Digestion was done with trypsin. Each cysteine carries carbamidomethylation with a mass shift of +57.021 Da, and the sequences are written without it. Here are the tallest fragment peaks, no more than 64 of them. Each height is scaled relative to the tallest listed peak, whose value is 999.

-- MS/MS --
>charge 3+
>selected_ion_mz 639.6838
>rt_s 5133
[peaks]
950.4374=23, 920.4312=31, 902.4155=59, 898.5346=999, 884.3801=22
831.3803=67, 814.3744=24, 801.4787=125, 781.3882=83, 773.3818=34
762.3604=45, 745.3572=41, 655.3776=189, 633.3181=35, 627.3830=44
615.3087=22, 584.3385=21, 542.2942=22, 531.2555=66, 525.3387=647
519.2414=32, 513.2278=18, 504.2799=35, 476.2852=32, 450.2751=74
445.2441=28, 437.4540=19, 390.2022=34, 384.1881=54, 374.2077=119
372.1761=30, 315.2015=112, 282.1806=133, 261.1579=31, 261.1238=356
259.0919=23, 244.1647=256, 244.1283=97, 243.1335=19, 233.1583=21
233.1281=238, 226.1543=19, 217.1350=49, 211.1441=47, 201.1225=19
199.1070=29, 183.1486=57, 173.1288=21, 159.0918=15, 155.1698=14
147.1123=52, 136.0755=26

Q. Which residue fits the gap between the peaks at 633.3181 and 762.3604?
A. The spacing comes out at 129.0423. That corresponds to glutamate (E), residue mass 129.0426.

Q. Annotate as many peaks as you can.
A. {"136.08": "immonium Y", "147.11": "y1", "183.15": "int(IP-CO)", "211.14": "int(IP)", "226.15": "y2-H2O", "233.13": "int(PY-CO)", "243.13": "int(LE)", "244.13": "b3", "244.16": "y2", "259.09": "int(EE)", "261.12": "int(PY)", "261.16": "int(FL)", "282.18": "int(PIA)", "315.20": "y3", "372.18": "int(LEE)", "374.21": "int(PYI)", "390.20": "int(FLE)", "476.29": "a5", "504.28": "b5", "519.24": "int(FLEE)", "525.34": "y5", "584.34": "int(PYIPI)", "615.31": "b6-H2O", "633.32": "b6", "655.38": "int(PYIPIA)", "762.36": "b7", "801.48": "y7", "831.38": "b8-H2O", "898.53": "y8", "902.42": "b9-H2O", "920.43": "b9"}

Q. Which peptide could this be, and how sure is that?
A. SGVFLEESAVPYIPIAPK
P(correct): 0.99

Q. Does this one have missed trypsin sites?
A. None present.

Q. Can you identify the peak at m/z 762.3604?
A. mz=762.3604; ion=b7; description=the first 7 residues (SGVFLEE), charge 1+